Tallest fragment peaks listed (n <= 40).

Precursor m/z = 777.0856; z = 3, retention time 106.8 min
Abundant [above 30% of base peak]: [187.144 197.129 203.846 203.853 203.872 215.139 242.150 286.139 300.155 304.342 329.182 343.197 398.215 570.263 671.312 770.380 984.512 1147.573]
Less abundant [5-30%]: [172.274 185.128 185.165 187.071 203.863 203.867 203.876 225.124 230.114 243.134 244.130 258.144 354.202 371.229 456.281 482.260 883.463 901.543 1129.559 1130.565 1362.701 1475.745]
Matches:
1) VGELTLQINTLYTLVTGDHNK | fairly confident
Mods: none
Chemical formula: C103H169N27O34
Monoisotopic mass: 2328.2325 Da
Precursor mass error: +1.0 ppm
Share of listed intensity explained: 74%
Backbone bonds with an ion: 9 of 20
Peak labels: 1147.57 -> y10; 286.14 -> b3; 671.31 -> y6; 770.38 -> y7; 187.14 -> int(LT-CO); 215.14 -> int(LT); 242.15 -> int(LQ); 984.51 -> y9; 300.16 -> int(GEL); 398.22 -> y3; 343.20 -> int(TLQ); 197.13 -> int(LT-H2O); 570.26 -> y5; 329.18 -> int(INT); 258.14 -> a3; 482.26 -> b5-H2O; 883.46 -> y8; 456.28 -> int(LTLQ); 225.12 -> int(EL-H2O); 187.07 -> int(GE); 371.23 -> int(LVTG); 1475.75 -> y13; 1130.57 -> y10-H2O isotope; 243.13 -> int(EL); 1129.56 -> y10-H2O; 244.13 -> y2-NH3

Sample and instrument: The peptides come from proteins digested with trypsin. The data come from Q Exactive.